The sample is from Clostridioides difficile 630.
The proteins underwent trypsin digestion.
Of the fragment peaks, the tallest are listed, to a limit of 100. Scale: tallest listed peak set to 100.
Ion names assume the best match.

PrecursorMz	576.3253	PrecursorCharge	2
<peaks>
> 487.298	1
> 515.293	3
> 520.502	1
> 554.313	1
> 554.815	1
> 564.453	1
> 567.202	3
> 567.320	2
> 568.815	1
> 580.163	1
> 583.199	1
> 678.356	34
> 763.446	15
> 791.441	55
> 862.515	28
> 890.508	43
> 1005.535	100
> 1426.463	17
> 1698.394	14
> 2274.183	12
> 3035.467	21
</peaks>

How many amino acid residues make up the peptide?
10 amino acid residues.

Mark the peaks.
515.293 b5 | 678.356 b6 | 791.441 b7 | 890.508 b8 | 1005.535 b9 | 487.298 a5 | 763.446 a7 | 862.515 a8 | 567.320 precursor-H2O++

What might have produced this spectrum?
1) RATSVYLVDK (prob. 99%)

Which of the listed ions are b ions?
b5, b6, b7, b8 and b9.

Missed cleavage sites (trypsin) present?
1, namely after R1.

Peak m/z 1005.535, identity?
The m/z 1005.535 peak is b9, meaning the first 9 residues (RATSVYLVD), charge 1+.